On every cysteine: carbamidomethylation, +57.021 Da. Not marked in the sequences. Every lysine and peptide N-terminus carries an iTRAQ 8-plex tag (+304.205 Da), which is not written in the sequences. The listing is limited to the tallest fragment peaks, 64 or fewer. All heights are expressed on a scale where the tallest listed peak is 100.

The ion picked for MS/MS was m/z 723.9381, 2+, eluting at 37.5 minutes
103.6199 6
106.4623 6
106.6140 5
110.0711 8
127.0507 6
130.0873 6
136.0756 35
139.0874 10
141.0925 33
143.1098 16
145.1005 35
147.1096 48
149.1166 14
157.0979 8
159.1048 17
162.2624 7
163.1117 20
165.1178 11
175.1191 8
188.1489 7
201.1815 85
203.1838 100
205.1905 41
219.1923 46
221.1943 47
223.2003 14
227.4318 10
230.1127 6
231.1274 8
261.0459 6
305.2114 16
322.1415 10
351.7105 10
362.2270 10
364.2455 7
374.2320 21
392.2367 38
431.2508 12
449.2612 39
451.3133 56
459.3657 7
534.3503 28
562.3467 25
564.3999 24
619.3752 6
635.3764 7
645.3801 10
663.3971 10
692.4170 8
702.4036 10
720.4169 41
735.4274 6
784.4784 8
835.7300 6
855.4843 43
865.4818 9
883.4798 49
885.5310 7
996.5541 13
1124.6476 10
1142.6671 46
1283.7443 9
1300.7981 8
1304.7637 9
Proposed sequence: SGLTGYIK
Chance of being right: 99%
Other possibilities: nothing close
Formula: C52[13C]14H111N15[15N]2O18; From protein: Signal recognition particle subunit SRP68 (SRP68, A0A452E1M9); Residues whose order the peaks leave open: none
Fragment ions:
451.3133 y1
564.3999 y2
784.4784 y4
885.5310 y5
392.2367 b1
449.2612 b2
562.3467 b3
663.3971 b4
720.4169 b5
883.4798 b6
996.5541 b7
431.2508 b2-H2O
645.3801 b4-H2O
702.4036 b5-H2O
865.4818 b6-H2O
364.2455 a1
534.3503 a3
692.4170 a5
855.4843 a6
136.0756 imm(Y)
305.2114 cleaved tag

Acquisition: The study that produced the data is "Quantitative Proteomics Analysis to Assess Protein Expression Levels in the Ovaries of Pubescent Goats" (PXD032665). Source organism: Capra hircus. Sample details: strain: Anhui white goat; material: ovary; itraq mix: prepubertal and pubertal ovaries. The protease here was trypsin. Spectra were acquired on Q Exactive HF.